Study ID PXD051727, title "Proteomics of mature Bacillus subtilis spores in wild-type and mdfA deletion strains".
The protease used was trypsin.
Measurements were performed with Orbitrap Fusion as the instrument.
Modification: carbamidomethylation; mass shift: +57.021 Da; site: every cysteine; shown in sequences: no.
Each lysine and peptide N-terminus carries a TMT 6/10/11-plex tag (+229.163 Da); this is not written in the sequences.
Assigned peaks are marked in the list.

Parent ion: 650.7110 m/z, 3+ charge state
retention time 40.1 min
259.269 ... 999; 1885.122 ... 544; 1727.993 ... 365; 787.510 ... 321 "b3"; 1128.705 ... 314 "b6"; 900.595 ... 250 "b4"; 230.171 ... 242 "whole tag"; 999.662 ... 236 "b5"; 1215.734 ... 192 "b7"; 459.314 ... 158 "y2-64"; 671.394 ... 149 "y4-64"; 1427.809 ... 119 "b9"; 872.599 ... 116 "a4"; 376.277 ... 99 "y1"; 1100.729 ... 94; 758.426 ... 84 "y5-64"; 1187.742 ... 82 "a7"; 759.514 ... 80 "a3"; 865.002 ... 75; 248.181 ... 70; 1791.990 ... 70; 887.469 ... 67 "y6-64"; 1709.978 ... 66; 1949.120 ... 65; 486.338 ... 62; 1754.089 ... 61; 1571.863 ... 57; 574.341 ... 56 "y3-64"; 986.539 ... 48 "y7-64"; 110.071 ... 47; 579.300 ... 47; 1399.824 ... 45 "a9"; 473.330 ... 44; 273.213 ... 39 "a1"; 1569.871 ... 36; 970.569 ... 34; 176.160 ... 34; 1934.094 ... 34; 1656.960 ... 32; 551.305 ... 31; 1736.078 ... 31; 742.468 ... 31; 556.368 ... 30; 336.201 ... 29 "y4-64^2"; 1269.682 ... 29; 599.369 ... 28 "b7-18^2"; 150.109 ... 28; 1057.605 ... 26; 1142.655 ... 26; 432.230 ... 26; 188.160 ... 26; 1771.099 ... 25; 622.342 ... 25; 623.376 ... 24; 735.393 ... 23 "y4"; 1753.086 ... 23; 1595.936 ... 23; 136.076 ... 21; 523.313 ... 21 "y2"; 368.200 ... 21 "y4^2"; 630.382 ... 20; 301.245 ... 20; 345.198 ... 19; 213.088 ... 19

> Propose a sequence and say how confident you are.
AKEIVESPDM[+15.9949]K, 99%

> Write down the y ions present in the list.
y1, y2 and y4.